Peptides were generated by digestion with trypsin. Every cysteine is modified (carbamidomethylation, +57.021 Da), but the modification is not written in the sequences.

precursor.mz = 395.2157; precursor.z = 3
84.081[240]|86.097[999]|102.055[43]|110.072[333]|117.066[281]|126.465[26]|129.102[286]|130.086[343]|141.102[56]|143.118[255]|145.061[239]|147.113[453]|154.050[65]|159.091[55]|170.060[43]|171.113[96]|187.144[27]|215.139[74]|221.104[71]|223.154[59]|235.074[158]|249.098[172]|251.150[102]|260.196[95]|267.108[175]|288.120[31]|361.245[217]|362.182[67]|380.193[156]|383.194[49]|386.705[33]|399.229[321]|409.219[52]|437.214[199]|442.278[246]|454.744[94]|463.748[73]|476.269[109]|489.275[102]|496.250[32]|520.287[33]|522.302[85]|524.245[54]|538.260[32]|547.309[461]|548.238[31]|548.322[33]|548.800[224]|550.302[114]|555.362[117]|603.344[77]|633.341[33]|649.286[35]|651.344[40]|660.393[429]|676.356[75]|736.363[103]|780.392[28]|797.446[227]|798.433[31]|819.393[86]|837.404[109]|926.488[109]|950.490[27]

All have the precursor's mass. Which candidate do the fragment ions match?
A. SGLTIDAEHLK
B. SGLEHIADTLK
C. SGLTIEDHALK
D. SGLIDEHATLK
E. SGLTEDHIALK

The answer is B, SGLEHIADTLK. Matched b and y ions per candidate: 7 for A, 14 for B, 7 for C, 8 for D and 7 for E.

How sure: 99%
Labelled peaks: 84.081 (imm. K-NH3), 86.097 (imm. L/I), 102.055 (imm. E), 110.072 (imm. H), 117.066 (a2), 129.102 (y1-H2O), 130.086 (y1-NH3), 143.118 (int(GL-CO)), 145.061 (b2), 147.113 (y1), 171.113 (int(GL)), 187.144 (int(TL-CO)), 215.139 (int(TL)), 223.154 (int(HI-CO)), 249.098 (int(EH-H2O)), 251.150 (int(HI)), 260.196 (y2), 267.108 (int(EH)), 288.120 (int(ADT)), 361.245 (y3), 362.182 (int(LEH-H2O)), 380.193 (int(LEH)), 399.229 (y7²⁺), 437.214 (int(GLEH)), 454.744 (y8-H2O²⁺), 463.748 (y8²⁺), 476.269 (y4), 496.250 (a5), 520.287 (y9²⁺), 524.245 (b5), 547.309 (y5), 548.800 (y10²⁺), 660.393 (y6), 797.446 (y7), 926.488 (y8)